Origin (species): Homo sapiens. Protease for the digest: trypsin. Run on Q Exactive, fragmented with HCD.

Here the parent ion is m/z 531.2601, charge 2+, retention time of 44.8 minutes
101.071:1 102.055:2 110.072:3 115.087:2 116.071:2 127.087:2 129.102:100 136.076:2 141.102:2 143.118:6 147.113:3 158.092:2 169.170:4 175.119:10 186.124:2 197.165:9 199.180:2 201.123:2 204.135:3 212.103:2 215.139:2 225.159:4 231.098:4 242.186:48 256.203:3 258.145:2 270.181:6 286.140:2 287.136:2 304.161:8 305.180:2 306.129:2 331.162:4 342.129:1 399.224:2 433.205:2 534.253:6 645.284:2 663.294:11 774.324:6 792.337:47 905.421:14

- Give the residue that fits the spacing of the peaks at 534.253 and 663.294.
  Gap 129.041: glutamate (E), residue mass 129.043.

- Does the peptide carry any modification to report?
  Yes, it has carbamidomethylation on the N-terminus.

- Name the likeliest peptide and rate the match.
  (cam)-VIEETEER
Confidence: 0.85

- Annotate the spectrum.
  immonium E 102.06
a1 129.10
y1-NH3 158.09
y1 175.12
ET internal 231.10
a2 242.19
b2 270.18
y2-NH3 287.14
y2 304.16
b3 399.22
y3 433.21
y4 534.25
y5-H2O 645.28
y5 663.29
y6-H2O 774.32
y6 792.34
y7 905.42

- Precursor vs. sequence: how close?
  Theory gives m/z 531.2591; the error is then +1.9 ppm.

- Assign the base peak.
  Ion: a1. m/z: 129.102. Corresponds to the first residue (V), charge 1+, minus CO.

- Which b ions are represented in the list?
  b2 and b3.